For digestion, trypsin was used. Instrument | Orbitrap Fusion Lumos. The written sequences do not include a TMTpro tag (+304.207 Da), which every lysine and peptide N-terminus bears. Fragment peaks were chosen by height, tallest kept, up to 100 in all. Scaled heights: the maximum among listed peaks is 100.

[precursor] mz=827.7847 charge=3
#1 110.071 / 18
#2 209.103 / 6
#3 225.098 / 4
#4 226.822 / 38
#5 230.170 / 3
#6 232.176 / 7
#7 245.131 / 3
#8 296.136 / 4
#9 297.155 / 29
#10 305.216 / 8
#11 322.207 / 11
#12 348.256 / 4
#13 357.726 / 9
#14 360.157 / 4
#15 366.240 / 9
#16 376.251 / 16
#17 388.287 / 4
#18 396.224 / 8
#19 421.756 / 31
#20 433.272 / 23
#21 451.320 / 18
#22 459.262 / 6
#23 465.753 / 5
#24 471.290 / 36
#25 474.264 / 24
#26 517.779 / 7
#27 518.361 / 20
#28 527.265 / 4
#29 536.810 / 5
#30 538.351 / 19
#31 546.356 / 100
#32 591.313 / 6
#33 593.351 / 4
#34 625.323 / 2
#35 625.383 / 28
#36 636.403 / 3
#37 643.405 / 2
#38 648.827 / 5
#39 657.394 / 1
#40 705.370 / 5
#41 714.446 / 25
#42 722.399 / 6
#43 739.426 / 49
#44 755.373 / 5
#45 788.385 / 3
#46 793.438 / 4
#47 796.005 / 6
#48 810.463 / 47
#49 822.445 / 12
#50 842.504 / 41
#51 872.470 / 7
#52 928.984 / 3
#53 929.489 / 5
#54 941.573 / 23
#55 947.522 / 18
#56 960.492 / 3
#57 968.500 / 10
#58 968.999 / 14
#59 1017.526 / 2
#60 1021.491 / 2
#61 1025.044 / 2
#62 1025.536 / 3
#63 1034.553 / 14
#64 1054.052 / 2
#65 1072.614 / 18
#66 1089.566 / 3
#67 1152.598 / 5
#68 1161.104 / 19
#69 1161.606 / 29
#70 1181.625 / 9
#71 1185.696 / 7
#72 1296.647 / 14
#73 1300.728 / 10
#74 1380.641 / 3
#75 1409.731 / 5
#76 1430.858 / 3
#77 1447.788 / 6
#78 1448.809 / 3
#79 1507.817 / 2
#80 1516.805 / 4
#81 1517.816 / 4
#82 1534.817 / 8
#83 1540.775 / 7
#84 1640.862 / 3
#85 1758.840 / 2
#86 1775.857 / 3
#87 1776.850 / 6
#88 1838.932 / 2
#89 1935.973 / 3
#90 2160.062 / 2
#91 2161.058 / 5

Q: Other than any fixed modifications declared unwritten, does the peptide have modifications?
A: None.

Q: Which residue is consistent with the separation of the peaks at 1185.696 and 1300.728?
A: The observed gap, 115.032, agrees with the residue mass of aspartate (D), 115.027.

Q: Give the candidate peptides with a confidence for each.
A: {"AGLPAQVMIDFSHANSSK": "99%"}

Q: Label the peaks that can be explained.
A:
451.320: y1
538.351: y2
625.383: y3
739.426: y4
810.463: y5
947.522: y6
474.264: y6++
1034.553: y7
517.779: y7++
1181.625: y8
591.313: y8++
1296.647: y9
648.827: y9++
1409.731: y10
705.370: y10++
1540.775: y11
1838.932: y14
1935.973: y15
968.500: y15++
1025.044: y16++
376.251: b1
433.272: b2
546.356: b3
643.405: b4
714.446: b5
842.504: b6
941.573: b7
1072.614: b8
1185.696: b9
1300.728: b10
1447.788: b11
1534.817: b12
928.984: b15++
722.399: y4-NH3
793.438: y5-NH3
465.753: y6-NH3++
1017.526: y7-NH3
1516.805: b12-H2O
348.256: a1
518.361: a3
209.103: internal HA
225.098: internal SH
245.131: internal MI
296.136: internal SHA
297.155: internal PAQ
360.157: internal MID
396.224: internal PAQV
527.265: internal PAQVM
110.071: immonium H
305.216: whole tag
929.489: b15++ isotope
968.999: y15++ isotope
1517.816: b12-H2O isotope

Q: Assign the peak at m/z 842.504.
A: For m/z 842.504, the assignment is b6: the first 6 residues (AGLPAQ), charge 1+.

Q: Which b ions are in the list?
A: b1, b2, b3, b4, b5, b6, b7, b8, b9, b10, b11, b12 and b15.

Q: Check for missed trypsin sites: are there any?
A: No missed cleavages.

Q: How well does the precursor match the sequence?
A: Theoretical m/z = 827.7854, thus error = -0.8 ppm.